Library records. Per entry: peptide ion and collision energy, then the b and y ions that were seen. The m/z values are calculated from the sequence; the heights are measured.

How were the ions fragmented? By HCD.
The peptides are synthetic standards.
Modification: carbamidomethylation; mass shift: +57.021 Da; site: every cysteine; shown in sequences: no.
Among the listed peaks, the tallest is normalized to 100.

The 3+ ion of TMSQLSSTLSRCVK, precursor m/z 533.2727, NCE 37
147.113   55% (y1)
233.095   35% (b2)
246.181   6% (y2)
320.127   4% (b3)
406.212   8% (y3)
475.758   15% (y8^2+)
519.274   48% (y9^2+)
562.313   9% (y4)
575.816   34% (y10^2+)
639.845   7% (y11^2+)
649.345   42% (y5)
683.361   43% (y12^2+)
762.429   29% (y6)
863.477   40% (y7)
950.509   44% (y8)
1037.541   100% (y9)
1150.625   43% (y10)

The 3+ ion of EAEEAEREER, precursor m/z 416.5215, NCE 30
175.119   28% (y1)
295.156   18% (y4^2+)
304.162   23% (y2)
359.678   30% (y5^2+)
395.196   100% (y6^2+)
433.204   8% (y3)
459.717   98% (y7^2+)
524.239   92% (y8^2+)
559.757   25% (y9^2+)

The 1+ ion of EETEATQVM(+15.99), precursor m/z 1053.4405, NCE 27
166.053   35% (y1)
265.122   100% (y2)
360.140   29% (b3)
393.180   53% (y3)
489.183   15% (b4)
494.228   98% (y4)
560.220   38% (b5)
565.265   27% (y5)
661.268   36% (b6)
789.326   42% (b7)
888.395   71% (b8)

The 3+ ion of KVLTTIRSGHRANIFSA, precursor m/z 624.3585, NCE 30
177.087   6% (y2)
228.171   5% (b2)
324.155   2% (y3)
341.255   2% (b3)
664.863   2% (y12^2+)
715.387   6% (y13^2+)
717.918   1% (b13^2+)
765.910   30% (y14^2+)
774.460   4% (b14^2+)
778.421   3% (y7)
822.452   100% (y15^2+)
847.994   8% (b15^2+)
871.987   54% (y16^2+)
891.510   2% (b16^2+)
1059.533   1% (y10)

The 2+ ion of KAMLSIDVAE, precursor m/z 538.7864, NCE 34
148.060   100% (y1)
200.139   2% (b2)
219.098   65% (y2)
318.166   2% (y3)
331.180   6% (b3)
380.207   4% (b7^2+)
433.193   1% (y4)
444.264   12% (b4)
465.260   1% (b9^2+)
531.296   10% (b5)
546.277   1% (y5)
644.380   9% (b6)
746.393   2% (y7)
759.407   69% (b7)
858.475   29% (b8)
929.512   9% (b9)

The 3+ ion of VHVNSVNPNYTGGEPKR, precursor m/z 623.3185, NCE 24
175.119   8% (y1)
237.135   54% (b2)
318.677   7% (b6^2+)
322.180   7% (y6^2+)
336.203   25% (b3)
372.704   11% (y7^2+)
400.267   9% (y3)
424.225   6% (b8^2+)
454.235   9% (y8^2+)
481.246   14% (b9^2+)
529.309   4% (y4)
537.278   8% (b5)
559.783   78% (y10^2+)
562.778   23% (b10^2+)
613.302   15% (b11^2+)
616.805   10% (y11^2+)
636.346   21% (b6)
643.352   38% (y6)
666.339   6% (y12^2+)
709.855   13% (y13^2+)
734.844   4% (b14^2+)
744.400   52% (y7)
750.389   65% (b7)
766.876   43% (y14^2+)
816.410   100% (y15^2+)
907.463   25% (y8)
961.485   20% (b9)
1118.559   12% (y10)
1124.548   5% (b10)

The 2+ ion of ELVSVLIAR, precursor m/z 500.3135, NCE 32
175.119   7% (y1)
236.666   1% (y4^2+)
243.134   30% (b2)
246.156   9% (y2)
329.716   1% (y6^2+)
342.202   4% (b3)
359.240   16% (y3)
379.250   1% (y7^2+)
429.234   1% (b4)
472.324   47% (y4)
571.393   25% (y5)
641.387   1% (b6)
658.425   100% (y6)
757.493   60% (y7)
870.577   1% (y8)

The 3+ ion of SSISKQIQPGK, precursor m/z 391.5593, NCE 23
147.113   5% (y1)
175.071   26% (b2)
204.134   5% (y2)
301.187   39% (y3)
399.745   11% (y7^2+)
429.246   7% (y4)
443.261   91% (y8^2+)
499.803   100% (y9^2+)
543.319   24% (y10^2+)
631.341   8% (b6)
670.388   9% (y6)

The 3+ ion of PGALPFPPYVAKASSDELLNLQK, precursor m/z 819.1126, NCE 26
147.113   9% (y1)
155.081   14% (b2)
226.119   80% (b3)
275.171   4% (y2)
339.203   69% (b4)
388.255   3% (y3)
436.255   6% (b5)
502.298   6% (y4)
583.324   15% (b6)
615.382   3% (y5)
655.369   4% (b13^2+)
673.370   7% (y12^2+)
680.377   2% (b7)
698.885   2% (b14^2+)
708.888   3% (y13^2+)
742.401   3% (b15^2+)
857.509   3% (y7)
864.436   5% (b17^2+)
888.481   4% (y16^2+)
937.007   55% (y17^2+)
940.493   5% (b9)
972.536   6% (y8)
977.520   5% (b19^2+)
1010.541   5% (y18^2+)
1059.068   70% (y19^2+)
1059.568   100% (y9)
1110.598   5% (b11)
1115.609   8% (y20^2+)
1146.600   8% (y10)
1179.639   6% (y22^2+)
1217.637   6% (y11)

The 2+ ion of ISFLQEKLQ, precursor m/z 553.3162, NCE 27
147.076   31% (y1)
201.123   38% (b2)
260.160   12% (y2)
323.182   7% (y5^2+)
348.192   40% (b3)
379.724   14% (y6^2+)
388.255   21% (y3)
423.740   1% (b7^2+)
453.258   48% (y7^2+)
461.276   12% (b4)
480.282   1% (b8^2+)
496.774   12% (y8^2+)
517.298   52% (y4)
589.334   6% (b5)
645.357   100% (y5)
718.377   4% (b6)
758.441   60% (y6)
846.472   12% (b7)
905.509   45% (y7)
959.556   19% (b8)
992.541   46% (y8)